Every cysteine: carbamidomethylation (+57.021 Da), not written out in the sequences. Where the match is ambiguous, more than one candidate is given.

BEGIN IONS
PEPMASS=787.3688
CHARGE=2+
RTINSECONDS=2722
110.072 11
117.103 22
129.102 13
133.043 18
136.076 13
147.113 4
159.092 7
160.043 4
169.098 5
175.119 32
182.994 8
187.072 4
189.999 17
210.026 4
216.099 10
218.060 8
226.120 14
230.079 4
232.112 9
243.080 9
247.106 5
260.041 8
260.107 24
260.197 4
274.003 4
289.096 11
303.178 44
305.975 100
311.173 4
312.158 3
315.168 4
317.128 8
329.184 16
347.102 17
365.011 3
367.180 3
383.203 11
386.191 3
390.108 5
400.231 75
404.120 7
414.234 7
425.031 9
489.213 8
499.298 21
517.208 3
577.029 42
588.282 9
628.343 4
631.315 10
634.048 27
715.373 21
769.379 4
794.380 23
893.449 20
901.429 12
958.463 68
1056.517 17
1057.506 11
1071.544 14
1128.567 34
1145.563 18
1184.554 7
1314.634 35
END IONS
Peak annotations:
175.119  y1
303.178  y3
400.231  y4
499.298  y5
628.343  y6
715.373  y7
958.463  y10
1071.544  y11
1128.567  y12
1314.634  y14
260.107  b2
317.128  b3
383.203  y4-NH3
769.379  y8-NH3
232.112  a2
187.072  internal-GE
218.060  internal-CG
226.120  internal-PGA
347.102  internal-CGE
133.043  imm C(cam)
Proposed peptides:
#1 VCGEGLGDASEVPGAR 99%
Calculated monoisotopic mass: 1572.7202 Da
Error: +1.8 ppm
Intensity explained: 47%
Cleavages seen: 11 of 15
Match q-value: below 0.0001

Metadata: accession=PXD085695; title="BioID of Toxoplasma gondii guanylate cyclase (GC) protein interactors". The sample derives from Toxoplasma gondii RH. Sample details: strain: RH; material: tachyzoites (purified from human foreskin fibroblasts); treatment: biotin 160 µM; time: 18 h; medium: D10 medium on human foreskin fibroblasts; extract: streptavidin pull-down of biotinylated proteins, on-bead trypsin digest. The digestion used trypsin. Spectra were acquired on Q Exactive.